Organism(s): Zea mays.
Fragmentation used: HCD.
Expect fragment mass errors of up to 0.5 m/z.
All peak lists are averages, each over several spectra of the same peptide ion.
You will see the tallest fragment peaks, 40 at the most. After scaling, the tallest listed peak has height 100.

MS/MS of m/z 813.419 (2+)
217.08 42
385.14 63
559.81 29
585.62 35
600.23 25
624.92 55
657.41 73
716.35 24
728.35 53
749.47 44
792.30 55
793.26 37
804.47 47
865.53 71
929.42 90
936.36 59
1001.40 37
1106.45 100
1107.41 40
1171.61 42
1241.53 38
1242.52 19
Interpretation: ALEAAGIAHGSKPM[Oxidation]EK
Estimated probability: 90%
Could also be: none found
Chemical formula: C69H116N20O23S | Matched intensity: 49% | Backbone bonds with an ion: 5 of 15 | Order not shown by the fragments: A1-A4, G6-A8, G10-K12, P13-K16
Peak assignments: 792.30 is y7, 929.42 is y8 +H, 585.62 is y11²⁺ +GIA, 1241.53 is y12 +A, 385.14 is b4, 1106.45 is b12, 804.47 is prec-H2O²⁺, 793.26 is y7+i, 1107.41 is b12+i, 1242.52 is y12+i